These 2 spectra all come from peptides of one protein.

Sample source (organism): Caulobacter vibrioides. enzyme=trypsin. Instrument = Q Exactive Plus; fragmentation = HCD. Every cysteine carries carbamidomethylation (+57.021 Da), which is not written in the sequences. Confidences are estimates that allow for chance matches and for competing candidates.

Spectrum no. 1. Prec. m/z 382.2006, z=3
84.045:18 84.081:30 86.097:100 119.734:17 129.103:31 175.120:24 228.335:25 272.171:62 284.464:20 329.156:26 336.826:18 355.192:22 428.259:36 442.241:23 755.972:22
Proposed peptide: GRDLM[Oxidation]QGVPR
Conf.: 0.99
Identified fragments: immonium L/I at 86.097, y2 at 272.171, y4 at 428.259, b3 at 329.156, y1 at 175.120, b4 at 442.241, immonium Q-NH3 at 84.045

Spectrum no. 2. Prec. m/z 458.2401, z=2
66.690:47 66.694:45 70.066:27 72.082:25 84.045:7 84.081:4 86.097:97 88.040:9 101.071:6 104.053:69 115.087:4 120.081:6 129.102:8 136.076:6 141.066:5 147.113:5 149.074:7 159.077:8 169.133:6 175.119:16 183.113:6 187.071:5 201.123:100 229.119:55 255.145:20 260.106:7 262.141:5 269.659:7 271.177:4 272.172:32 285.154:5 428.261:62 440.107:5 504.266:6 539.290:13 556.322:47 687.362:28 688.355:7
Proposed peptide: DLMQGVPR
Conf.: 0.99
Identified fragments: a2 at 201.123, immonium L/I at 86.097, immonium M at 104.053, y4 at 428.261, b2 at 229.119, y5 at 556.322, y2 at 272.172, y6 at 687.362, immonium P at 70.066, immonium V at 72.082, y2-NH3 at 255.145, y1 at 175.119, y5-NH3 at 539.290, a1 at 88.040, internal-MQ at 260.106, immonium Q-NH3 at 84.045, immonium Q at 101.071, internal-QGV at 285.154

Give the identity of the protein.
Cell shape-determining protein MreB (mreB, A0A0H3C7V4).

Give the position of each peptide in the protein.
GRDLMQGVPR (237-246), DLMQGVPR (239-246).

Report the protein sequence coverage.
Of the 347 residues in the protein, the peptides cover 10, or 3%.